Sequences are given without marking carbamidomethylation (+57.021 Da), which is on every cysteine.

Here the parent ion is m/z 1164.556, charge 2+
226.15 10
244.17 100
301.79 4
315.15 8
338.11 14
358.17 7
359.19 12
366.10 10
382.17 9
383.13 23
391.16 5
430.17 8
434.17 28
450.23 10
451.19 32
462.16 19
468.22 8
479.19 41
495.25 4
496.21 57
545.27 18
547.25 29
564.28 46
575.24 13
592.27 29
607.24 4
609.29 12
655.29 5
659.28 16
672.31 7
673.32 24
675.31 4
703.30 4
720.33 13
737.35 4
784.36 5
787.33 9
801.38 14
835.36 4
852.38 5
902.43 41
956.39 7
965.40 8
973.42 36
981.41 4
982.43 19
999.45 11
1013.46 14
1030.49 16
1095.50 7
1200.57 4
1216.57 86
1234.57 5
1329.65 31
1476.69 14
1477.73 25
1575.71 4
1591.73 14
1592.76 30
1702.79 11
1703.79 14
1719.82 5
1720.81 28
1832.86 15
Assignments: 244.17 [y(2)+], 359.19 [y(3)+], 545.27 [y(4)+], 673.32 [y(5)+], 801.38 [y(6)+], 902.43 [y(7)+], 1030.49 [y(8)+], 1216.57 [y(9)+], 1329.65 [y(10)+], 1591.73 [y(12)+], 1719.82 [y(13)+], 383.13 [b(4)+], 496.21 [b(5)+], 609.29 [b(6)+], 737.35 [b(7)+], 852.38 [b(8)+], 999.45 [b(9)+], 226.15 [y(2)-H2O+], 784.36 [y(6)-NH3+], 1013.46 [y(8)-NH3+], 1702.79 [y(13)-NH3+], 366.10 [b(4)-NH3+], 479.19 [b(5)-NH3+], 592.27 [b(6)-NH3+], 720.33 [b(7)-NH3+], 835.36 [b(8)-NH3+], 982.43 [b(9)-NH3+], 1095.50 [b(10)-NH3+], 468.22 [a(5)+], 315.15 [internal-WQ], 358.17 [internal-QTQ], 382.17 [internal-D(-h2o)GNL], 391.16 [internal-QDF], 430.17 [internal-QWD], 1703.79 [y(13)-NH3+ 13C]
Call: ND(-h2o)GNLLQDFIWQTQQWDPK
Match probability: 0.85
Other candidates: something unlisted - 0.15
Modified residues: dehydration on D2
Formula: C106H150N28O32
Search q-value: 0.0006
Source protein: DNA ligase (SMACR_00082, A0A8S8ZKB7)
Residues: 93-111
Order not fixed by the main ion series: N1-N4, P18-K19

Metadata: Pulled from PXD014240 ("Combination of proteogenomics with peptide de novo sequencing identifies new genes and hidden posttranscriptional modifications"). Material from Sordaria macrospora was analysed. Conditions of this sample: strain: R19027 (wild type); genotype: wild type; genome: PRJNA391581; material: mycelium; time: 7 days; medium: BMM liquid medium; method: trypsin digestion, pH 8. The enzyme used for digestion was trypsin.